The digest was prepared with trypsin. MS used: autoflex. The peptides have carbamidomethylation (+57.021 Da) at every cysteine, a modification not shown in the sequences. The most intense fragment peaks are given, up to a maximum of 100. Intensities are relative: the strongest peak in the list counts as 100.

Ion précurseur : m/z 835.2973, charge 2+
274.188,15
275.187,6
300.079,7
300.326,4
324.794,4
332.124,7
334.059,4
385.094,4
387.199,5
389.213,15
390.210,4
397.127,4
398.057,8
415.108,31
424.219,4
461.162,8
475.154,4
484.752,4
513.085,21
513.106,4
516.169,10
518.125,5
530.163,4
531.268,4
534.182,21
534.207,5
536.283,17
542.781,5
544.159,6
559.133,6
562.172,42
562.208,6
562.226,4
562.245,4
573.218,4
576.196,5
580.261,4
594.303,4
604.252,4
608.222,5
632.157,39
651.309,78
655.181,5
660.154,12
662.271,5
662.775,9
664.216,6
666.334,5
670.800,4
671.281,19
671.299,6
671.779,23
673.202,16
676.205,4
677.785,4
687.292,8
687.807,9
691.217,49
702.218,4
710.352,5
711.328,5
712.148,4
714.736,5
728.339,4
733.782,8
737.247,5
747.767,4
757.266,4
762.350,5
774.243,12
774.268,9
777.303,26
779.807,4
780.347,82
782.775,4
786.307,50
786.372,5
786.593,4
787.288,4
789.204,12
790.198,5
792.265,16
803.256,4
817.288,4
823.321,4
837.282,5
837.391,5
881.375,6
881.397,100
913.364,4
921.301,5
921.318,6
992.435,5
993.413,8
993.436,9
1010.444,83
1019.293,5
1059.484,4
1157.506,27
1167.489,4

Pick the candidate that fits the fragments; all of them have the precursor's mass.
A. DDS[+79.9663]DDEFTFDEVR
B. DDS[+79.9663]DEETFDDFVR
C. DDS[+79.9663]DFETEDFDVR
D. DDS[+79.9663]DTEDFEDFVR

Candidate C, DDS[+79.9663]DFETEDFDVR.

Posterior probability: 99%
Fragment annotation:
ion	m/z
y2	274.188
b3-H3PO4	300.079
y3	389.213
b3	398.057
b4-H3PO4	415.108
b4	513.085
y4	536.283
b5-H3PO4	562.172
a5	632.157
y5	651.309
b5	660.154
y11-H3PO4++	671.281
y11-H3PO4++ 13C	671.779
b6-H3PO4	691.217
y6-H2O	762.350
y6	780.347
prec-H3PO4++	786.307
b6	789.204
b7-H3PO4	792.265
y7	881.397
b8-H3PO4	921.318
y8-H2O	992.435
y8-NH3	993.413
y8	1010.444
b8	1019.293
y9	1157.506